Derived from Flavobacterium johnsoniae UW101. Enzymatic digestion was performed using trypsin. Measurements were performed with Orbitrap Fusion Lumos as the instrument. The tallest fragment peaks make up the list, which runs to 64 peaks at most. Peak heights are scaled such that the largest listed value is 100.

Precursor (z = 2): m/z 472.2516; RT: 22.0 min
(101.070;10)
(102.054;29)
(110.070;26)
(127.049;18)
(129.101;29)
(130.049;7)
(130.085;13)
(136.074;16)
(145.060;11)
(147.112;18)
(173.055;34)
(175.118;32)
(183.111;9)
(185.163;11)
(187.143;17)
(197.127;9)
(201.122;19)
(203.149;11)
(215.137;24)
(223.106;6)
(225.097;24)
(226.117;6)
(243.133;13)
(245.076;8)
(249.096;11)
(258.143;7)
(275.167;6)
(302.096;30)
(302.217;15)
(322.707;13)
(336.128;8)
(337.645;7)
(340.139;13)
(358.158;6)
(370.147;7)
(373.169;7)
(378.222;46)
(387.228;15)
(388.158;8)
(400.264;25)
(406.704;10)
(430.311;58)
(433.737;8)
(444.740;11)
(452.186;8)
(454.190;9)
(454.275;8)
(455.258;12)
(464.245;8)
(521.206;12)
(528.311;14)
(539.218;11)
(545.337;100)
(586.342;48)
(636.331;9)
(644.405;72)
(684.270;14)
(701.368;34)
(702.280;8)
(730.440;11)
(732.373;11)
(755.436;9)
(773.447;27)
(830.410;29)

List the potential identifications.
1) IEDWPKR 98%

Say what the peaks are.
{"E immonium": 102.054, "y1": 175.118, "a2": 215.137, "b2": 243.133, "b3": 358.158, "y3": 400.264, "y6-H2O^2+": 406.704, "y4": 586.342, "y5": 701.368, "y6": 830.410}

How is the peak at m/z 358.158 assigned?
The signal at m/z 358.158 is annotated b3: the first 3 residues (IED), charge 1+.

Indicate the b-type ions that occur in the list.
b2 and b3.

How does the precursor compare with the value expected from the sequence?
The calculated m/z equals 472.2534; accordingly, the error equals -3.9 ppm.

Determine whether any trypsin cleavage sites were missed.
Missed after K6; count 1.